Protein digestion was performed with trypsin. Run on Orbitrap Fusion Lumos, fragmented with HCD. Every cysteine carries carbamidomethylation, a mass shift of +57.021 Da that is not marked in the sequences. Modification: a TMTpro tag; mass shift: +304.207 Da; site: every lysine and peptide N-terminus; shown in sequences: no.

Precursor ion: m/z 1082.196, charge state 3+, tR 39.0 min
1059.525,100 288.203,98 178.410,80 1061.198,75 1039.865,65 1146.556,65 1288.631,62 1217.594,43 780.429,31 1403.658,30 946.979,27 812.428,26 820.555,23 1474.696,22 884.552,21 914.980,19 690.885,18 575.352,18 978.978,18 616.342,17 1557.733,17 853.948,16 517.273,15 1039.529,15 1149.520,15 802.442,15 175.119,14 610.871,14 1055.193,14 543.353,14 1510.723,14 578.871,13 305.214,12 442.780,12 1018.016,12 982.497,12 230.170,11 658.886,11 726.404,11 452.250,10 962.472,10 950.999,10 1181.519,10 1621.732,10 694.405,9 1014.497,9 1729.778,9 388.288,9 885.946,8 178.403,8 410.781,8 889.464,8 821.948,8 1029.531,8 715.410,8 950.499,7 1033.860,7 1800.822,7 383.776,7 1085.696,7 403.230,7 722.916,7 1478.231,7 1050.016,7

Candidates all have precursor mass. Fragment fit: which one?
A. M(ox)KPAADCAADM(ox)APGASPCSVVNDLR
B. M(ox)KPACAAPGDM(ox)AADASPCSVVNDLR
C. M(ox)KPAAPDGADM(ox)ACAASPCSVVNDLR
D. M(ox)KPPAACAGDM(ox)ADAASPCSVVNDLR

Selected: D, M(ox)KPPAACAGDM(ox)ADAASPCSVVNDLR.

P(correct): 99%
What each peak is:
y1	175.119
y2	288.203
y3	403.230
y4	517.273
y5	616.342
y6	715.410
y7	802.442
y8	962.472
y9	1059.525
y10	1146.556
y11	1217.594
y12	1288.631
y13	1403.658
y14	1474.696
y15	1621.732
b1	452.250
b2	884.552
b2++	442.780
b5++	575.352
b6++	610.871
b7++	690.885
b8++	726.404
b10++	812.428
b11++	885.946
b13++	978.978
b14++	1014.497
b15++	1050.016
y15-CH4SO	1557.733
y17-CH4SO	1729.778
y18-CH4SO	1800.822
b2-CH4SO	820.555
b5-CH4SO	1085.696
cleaved tag	305.214